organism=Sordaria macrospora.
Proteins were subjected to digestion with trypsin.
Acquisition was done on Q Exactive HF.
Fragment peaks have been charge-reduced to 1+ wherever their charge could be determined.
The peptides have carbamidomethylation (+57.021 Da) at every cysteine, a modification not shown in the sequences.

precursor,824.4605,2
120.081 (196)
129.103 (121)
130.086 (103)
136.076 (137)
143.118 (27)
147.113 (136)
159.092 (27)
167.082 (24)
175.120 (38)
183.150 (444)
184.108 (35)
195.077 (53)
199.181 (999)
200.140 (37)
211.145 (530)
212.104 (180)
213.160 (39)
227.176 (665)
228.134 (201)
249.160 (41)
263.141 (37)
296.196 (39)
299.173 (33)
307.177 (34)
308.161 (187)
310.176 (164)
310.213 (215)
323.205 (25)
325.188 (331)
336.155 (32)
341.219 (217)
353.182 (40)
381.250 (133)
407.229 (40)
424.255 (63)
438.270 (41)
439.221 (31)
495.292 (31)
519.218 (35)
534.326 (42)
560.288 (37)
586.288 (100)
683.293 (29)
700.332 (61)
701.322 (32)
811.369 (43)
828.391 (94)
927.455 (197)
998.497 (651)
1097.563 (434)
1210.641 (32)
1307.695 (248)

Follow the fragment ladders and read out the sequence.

The precursor at m/z 824.4605, charge 2+, has a neutral mass of 1646.906 Da.

y series, C-terminal end first, starting from the mass of water plus a proton (19.018):
y1 147.113: +128.095 = K
y2 310.176: +163.063 = Y
y3 439.221: +129.045 = E
y4 586.288: +147.067 = F
y5 700.332: +114.044 = N
y6 828.391: +128.059 = Q
y7 927.455: +99.064 = V
y8 998.497: +71.042 = A
y9 1097.563: +99.066 = V
y10 1210.641: +113.078 = L/I
y11 1307.695: +97.054 = P
Interval from the last y ion to the full peptide (MH+): 340.22 = a stretch of undetermined residues

For the b series, read from the N-terminus and start from a proton (1.007):
b2 227.176: +226.169 = a mass that would fit L/I + L/I
b3 341.219: +114.043 = N
b4 438.270: +97.051 = P

Reading, N- to C-terminus: (226.169 Da)NPLVAVQNFEYK (unresolved stretches are given as masses). Read L as L or I.

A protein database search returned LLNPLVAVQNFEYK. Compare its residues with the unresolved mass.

Gap 226.169 -> LL (226.168)
Peptide mass: 1646.903 Da (calculated).

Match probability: 99%
Peaks accounted for:
  147.113 y1
  310.176 y2
  439.221 y3
  586.288 y4
  700.332 y5
  828.391 y6
  927.455 y7
  998.497 y8
  1097.563 y9
  1210.641 y10
  1307.695 y11
  227.176 b2
  341.219 b3
  438.270 b4
  129.103 y1-H2O
  130.086 y1-NH3
  811.369 y6-NH3
  323.205 b3-H2O
  534.326 b5-NH3
  199.181 a2
  183.150 int(PL-CO)
  184.108 int(NP-CO)
  200.140 int(LN-CO)
  211.145 int(PL)
  212.104 int(NP)
  213.160 int(LV)
  228.134 int(LN)
  299.173 int(AVQ)
  310.213 int(PLV)
  325.188 int(LNP)
  381.250 int(PLVA)
  424.255 int(NPLV)
  519.218 int(QNFE)
  120.081 Imm-F
  136.076 Imm-Y